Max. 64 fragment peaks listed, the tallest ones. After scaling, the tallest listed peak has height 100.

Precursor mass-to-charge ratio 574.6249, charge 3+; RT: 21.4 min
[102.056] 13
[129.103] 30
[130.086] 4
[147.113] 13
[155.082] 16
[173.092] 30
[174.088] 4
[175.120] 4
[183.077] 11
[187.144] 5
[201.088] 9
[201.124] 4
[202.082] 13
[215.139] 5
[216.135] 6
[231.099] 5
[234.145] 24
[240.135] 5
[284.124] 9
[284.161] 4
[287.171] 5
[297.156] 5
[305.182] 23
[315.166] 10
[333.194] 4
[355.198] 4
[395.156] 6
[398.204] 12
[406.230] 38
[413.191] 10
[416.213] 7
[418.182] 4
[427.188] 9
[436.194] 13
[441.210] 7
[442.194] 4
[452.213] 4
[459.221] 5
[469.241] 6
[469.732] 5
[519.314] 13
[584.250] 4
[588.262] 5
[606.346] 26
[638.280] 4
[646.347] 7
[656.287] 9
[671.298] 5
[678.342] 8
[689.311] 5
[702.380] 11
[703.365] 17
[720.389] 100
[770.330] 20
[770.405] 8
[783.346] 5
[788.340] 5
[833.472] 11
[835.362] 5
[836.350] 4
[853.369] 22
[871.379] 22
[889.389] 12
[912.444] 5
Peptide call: EATEKDNTINSLTASK
ID confidence: 99%
PTMs: none; Elemental formula: C70H120N20O30; Calculated monoisotopic mass: 1720.8479 Da; Error: +2.9 ppm; Explained intensity: 74%; Backbone bonds with an ion: 11 of 15; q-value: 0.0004
Peaks accounted for:
- 147.113: y1
- 234.145: y2
- 305.182: y3
- 406.230: y4
- 519.314: y5
- 606.346: y6
- 720.389: y7
- 833.472: y8
- 646.347: y12²⁺
- 201.088: b2
- 788.340: b7
- 889.389: b8
- 129.103: y1-H2O
- 130.086: y1-NH3
- 216.135: y2-H2O
- 287.171: y3-H2O
- 702.380: y7-H2O
- 703.365: y7-NH3
- 183.077: b2-H2O
- 284.124: b3-H2O
- 656.287: b6-H2O
- 770.330: b7-H2O
- 871.379: b8-H2O
- 436.194: b8-H2O²⁺
- 102.056: a1
- 173.092: a2
- 174.088: int NS-CO
- 187.144: int TI-CO
- 201.124: int SL
- 202.082: int NS
- 215.139: int TI
- 231.099: int TE
- 297.156: int INS-H2O
- 315.166: int INS
- 416.213: int TINS
- 459.221: int KDNT

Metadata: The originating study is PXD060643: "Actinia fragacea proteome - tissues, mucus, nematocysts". Species sampled: Actinia fragacea. The sample: extract: SDT buffer protein extract, trypsin digest. The digest was prepared with trypsin. Mass spectrometer Q Exactive HF, fragmentation HCD.